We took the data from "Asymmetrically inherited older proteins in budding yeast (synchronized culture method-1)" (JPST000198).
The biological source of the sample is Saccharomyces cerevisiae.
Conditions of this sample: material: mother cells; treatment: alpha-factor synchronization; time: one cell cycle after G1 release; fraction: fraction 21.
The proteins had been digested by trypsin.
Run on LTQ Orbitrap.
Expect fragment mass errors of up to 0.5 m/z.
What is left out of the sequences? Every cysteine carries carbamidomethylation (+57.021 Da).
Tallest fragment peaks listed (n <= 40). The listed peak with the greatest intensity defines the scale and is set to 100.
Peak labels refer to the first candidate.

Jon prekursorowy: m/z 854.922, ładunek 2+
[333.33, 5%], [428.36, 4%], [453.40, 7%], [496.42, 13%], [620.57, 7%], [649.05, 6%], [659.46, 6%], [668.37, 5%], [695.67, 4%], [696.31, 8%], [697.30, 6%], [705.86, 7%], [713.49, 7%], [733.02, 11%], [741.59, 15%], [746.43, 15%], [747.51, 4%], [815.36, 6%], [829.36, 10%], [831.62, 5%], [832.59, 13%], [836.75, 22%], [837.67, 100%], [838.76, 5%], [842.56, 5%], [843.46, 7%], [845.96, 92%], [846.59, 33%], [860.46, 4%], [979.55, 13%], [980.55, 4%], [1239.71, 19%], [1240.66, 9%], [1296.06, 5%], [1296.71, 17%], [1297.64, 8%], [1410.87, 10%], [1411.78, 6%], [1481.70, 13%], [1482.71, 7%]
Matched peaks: {"979.55": "y8", "1239.71": "y10", "620.57": "y10++", "1296.71": "y11", "649.05": "y11++", "1410.87": "y12", "705.86": "y12++", "1481.70": "y13", "741.59": "y13++", "843.46": "b8", "453.40": "b5-NH3", "713.49": "b7-NH3", "845.96": "parent-H2O++", "980.55": "y8 M+1", "1240.66": "y10 M+1", "1297.64": "y11 M+1", "1411.78": "y12 M+1", "1482.71": "y13 M+1"}
Best hit: QVANGPYLNSYYASR[+6.0201]
How sure: 0.85
Also possible: none
Explained intensity: 47%
Bond coverage: 6 of 14
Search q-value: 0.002
Protein: Chromatin structure-remodeling complex protein RSC3 (RSC3, Q06639)
Location: 63-77
Protein's organism: Saccharomyces cerevisiae
Observed mass: 1707.829 Da
Stretches of unproven order: Q1-V2, P6-Y7, N9-R15